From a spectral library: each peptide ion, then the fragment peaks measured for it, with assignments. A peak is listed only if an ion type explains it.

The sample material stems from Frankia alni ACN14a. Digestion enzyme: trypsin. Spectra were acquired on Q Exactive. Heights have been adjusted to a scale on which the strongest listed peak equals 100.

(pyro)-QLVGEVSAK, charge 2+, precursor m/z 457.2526
72.08	100	V immonium
84.05	2	a1
84.08	3	K-NH3 immonium
86.10	26	L/I immonium
102.06	2	E immonium
129.10	10	y1-H2O
130.09	4	y1-NH3
141.07	2	int(SA-H2O)
147.11	10	y1
157.10	6	int(VG)
159.08	1	int(SA)
185.16	4	int(LV-CO)
187.07	11	int(GE)
187.11	2	int(VS)
197.13	19	a2
200.14	2	y2-H2O
201.12	4	y2-NH3
213.16	2	int(LV)
218.15	10	y2
225.12	7	b2
229.12	3	int(EV)
286.14	8	int(VGE)
296.20	6	a3
305.18	20	y3
324.19	7	b3
345.20	5	y7^2+
373.17	2	int(GEVS)
381.22	3	b4
404.25	20	y4
515.29	2	y5-H2O
533.30	8	y5
572.31	4	y6-H2O
590.31	68	y6
689.38	6	y7
Probability: 99%

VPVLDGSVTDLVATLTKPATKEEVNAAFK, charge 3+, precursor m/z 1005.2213
215.14	6	int(TL)
230.15	12	int(TK)
294.18	8	y2
296.20	29	b3
310.21	22	int(PVL)
365.22	7	y3
381.29	11	a4
409.28	14	b4
425.24	20	int(PVLD)
436.26	5	y4
524.31	16	b5
649.37	6	y6
650.35	10	b7-H2O
652.85	8	y12^2+
668.36	7	b7
874.48	6	y16^2+
910.00	8	y17^2+
959.54	5	y18^2+
972.20	22	y28^3+
983.50	11	b10
999.55	6	prec-NH3^3+
1016.08	8	y19^2+
1035.55	5	y9
1073.58	6	y20^2+
1096.59	15	b11
1124.12	21	y21^2+
1173.65	12	y22^2+
1195.66	5	b12
1217.17	7	y23^2+
1217.66	12	y23^2+ M+1
1245.67	28	y24^2+
1286.68	6	y12-H2O
1294.19	5	y25-H2O^2+
1294.68	9	y25-NH3^2+
1303.19	44	y25^2+
1304.69	100	y12
1349.73	5	b14-H2O
1350.73	8	y26-H2O^2+
1359.73	41	y26^2+
1409.27	16	y27^2+
1432.78	11	y13
1533.83	18	y14
1646.91	6	y15
1747.97	7	y16
1819.01	11	y17
Probability: 99%

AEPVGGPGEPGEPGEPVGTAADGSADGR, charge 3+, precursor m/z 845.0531
175.12	22	y1
197.13	31	int(PV)
201.09	6	b2
212.10	5	int(GGP)
232.14	56	y2
254.15	14	int(PVG)
284.12	100	int(PGE)
298.14	6	b3
311.17	5	int(PVGG)
355.20	6	int(PVGT)
381.18	14	int(PGEP)
408.22	8	int(PVGGP)
418.21	7	y4
426.23	5	a5
454.23	6	b5
480.24	5	int(PGEPV)
505.24	6	y5
511.25	5	b6
562.26	64	y6
567.24	47	int(PGEPGE)
578.28	25	y13-H2O^2+
587.28	46	y13^2+
677.28	27	y7
720.33	6	y16-NH3^2+
728.84	29	y16^2+
748.32	59	y8
776.36	14	b9-H2O
794.37	67	b9
819.36	41	y9
861.39	5	y19-H2O^2+
870.39	24	y19^2+
920.41	19	y10
959.41	11	y11-H2O
977.43	88	y11
1077.49	60	b12
1155.55	21	y13-H2O
1173.55	76	y13
1360.61	24	b15
1456.67	5	y16
1457.69	5	y16 M+1
Probability: 99%

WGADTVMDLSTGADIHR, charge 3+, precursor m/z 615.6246
159.09	74	W immonium
173.13	17	int(TV-CO)
175.12	58	y1
183.11	8	int(TV-H2O)
201.12	25	int(TV)
244.11	17	b2
247.08	26	int(MD)
251.15	8	int(IH)
295.15	8	y2-NH3
298.14	10	int(DTV-H2O)
312.18	18	y2
316.15	8	int(DTV)
345.14	9	int(GADT)
385.20	9	y7^2+
425.26	39	y3
430.17	10	b4
540.29	20	y4
611.33	21	y5
612.28	9	b6-H2O
630.29	11	b6
668.35	84	y6
769.40	65	y7
856.43	100	y8
876.36	21	b8
969.51	26	y9
1084.54	27	y10
1215.59	26	y11
Probability: 99%